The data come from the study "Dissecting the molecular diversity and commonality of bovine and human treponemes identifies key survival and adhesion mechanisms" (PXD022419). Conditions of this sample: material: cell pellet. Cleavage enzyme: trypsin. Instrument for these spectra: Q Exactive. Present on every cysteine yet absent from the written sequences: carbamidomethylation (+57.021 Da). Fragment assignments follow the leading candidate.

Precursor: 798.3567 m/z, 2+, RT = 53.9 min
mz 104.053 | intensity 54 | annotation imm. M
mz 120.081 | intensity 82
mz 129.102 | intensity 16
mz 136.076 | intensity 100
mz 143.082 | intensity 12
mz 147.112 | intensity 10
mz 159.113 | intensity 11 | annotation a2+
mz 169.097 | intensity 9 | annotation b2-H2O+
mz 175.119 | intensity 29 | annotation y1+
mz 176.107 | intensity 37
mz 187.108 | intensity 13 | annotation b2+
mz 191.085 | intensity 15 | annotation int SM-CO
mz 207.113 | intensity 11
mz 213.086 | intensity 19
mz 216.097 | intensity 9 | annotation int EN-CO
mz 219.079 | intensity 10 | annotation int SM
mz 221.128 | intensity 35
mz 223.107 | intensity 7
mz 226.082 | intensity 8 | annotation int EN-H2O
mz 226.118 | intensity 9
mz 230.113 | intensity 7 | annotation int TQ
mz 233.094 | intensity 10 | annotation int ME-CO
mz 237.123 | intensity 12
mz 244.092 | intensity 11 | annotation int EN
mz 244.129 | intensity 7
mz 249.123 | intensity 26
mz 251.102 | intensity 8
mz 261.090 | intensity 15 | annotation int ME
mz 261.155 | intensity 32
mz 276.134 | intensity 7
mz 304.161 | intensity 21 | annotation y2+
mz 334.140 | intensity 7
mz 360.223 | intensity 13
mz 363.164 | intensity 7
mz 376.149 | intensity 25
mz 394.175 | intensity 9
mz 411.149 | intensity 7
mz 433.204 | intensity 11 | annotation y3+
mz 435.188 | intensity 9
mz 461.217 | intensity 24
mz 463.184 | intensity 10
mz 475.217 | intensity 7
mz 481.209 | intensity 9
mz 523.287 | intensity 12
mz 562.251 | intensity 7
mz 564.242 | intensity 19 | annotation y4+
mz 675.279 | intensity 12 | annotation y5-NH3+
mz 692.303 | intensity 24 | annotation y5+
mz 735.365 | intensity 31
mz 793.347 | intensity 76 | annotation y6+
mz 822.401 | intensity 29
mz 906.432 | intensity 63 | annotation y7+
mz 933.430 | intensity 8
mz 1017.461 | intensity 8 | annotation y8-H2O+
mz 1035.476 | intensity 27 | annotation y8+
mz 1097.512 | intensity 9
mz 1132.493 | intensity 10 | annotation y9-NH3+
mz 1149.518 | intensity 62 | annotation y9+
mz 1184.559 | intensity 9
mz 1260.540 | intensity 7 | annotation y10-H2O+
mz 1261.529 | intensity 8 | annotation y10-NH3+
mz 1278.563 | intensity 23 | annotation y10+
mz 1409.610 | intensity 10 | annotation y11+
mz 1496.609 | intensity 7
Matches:
* VSMENELTQMEER | 0.99
Formula: C63H106N18O26S2; Calculated mass: 1594.6967 Da; Error: +1.3 ppm; Explained intensity: 47%; Bond coverage: 11 of 12; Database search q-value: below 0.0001
Probable second peptide in the scan: FTYSFQSPDYVNK (2+), giving 147.11 [y1+], 249.12 [b2+], 261.16 [y2+], 360.22 [y3+], 523.29 [y4+], 735.37 [y6+], 822.40 [y7+], 1184.56 [y10+]